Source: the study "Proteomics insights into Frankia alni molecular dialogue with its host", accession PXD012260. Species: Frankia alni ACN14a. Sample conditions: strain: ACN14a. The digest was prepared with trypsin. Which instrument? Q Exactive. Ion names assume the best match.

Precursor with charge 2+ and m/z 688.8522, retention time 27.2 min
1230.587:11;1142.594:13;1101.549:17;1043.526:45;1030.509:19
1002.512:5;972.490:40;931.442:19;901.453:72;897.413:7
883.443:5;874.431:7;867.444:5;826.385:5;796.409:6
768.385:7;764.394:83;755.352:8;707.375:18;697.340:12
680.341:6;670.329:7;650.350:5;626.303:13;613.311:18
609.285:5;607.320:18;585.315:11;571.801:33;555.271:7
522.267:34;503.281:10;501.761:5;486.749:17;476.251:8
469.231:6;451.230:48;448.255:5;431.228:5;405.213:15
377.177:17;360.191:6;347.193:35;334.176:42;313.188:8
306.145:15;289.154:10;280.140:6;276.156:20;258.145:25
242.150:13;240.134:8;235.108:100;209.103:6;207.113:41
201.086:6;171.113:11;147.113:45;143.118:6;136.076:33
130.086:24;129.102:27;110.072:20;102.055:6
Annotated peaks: 147.113 (y1 +K) | 276.156 (y2 +E) | 347.193 (y3 +A) | 503.281 (y5 +GV) | 650.350 (y6 +F) | 707.375 (y7 +G) | 764.394 (y8 +G) | 901.453 (y9 +H) | 451.230 (y9^2+) | 972.490 (y10 +A) | 486.749 (y10^2+) | 1043.526 (y11 +A) | 522.267 (y11^2+) | 1142.594 (y12 +V) | 571.801 (y12^2+) | 607.320 (y13^2+ +A) | 235.108 (b2 +YA) | 334.176 (b3 +V) | 405.213 (b4 +A) | 476.251 (b5 +A) | 613.311 (b6 +H) | 670.329 (b7 +G) | 931.442 (b10 +GFG) | 1030.509 (b11 +V) | 1101.549 (b12 +A) | 1230.587 (b13 +E) | 129.102 (y1-H2O) | 130.086 (y1-NH3) | 258.145 (y2-H2O) | 883.443 (y9-H2O) | 207.113 (a2) | 448.255 (a5) | 585.315 (a6) | 1002.512 (a11) | 680.341 (p-NH3^2+) | 143.118 (int AV-CO) | 171.113 (int AV) | 201.086 (int AE) | 209.103 (int AH) | 242.150 (int AVA) | 280.140 (int AAH) | 313.188 (int AVAA) | 102.055 (Imm-E) | 110.072 (Imm-H) | 136.076 (Imm-Y)
Matches: {"YAVAAHGGFGVAEK": "near certain"}
Modified residues: none
Chemical formula: C63H93N17O18
Precursor error: +1.0 ppm
Explained intensity: 87%
Bonds covered: 13 of 13
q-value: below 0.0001
Protein match: 3-hydroxyacyl-CoA dehydrogenase type II (Short-chain type dehydrogenase/reductase) (FRAAL3518, Q0RJZ9)
Taxon: Frankia alni
Observed mass: 1375.690 Da
Residues the ladder does not order: none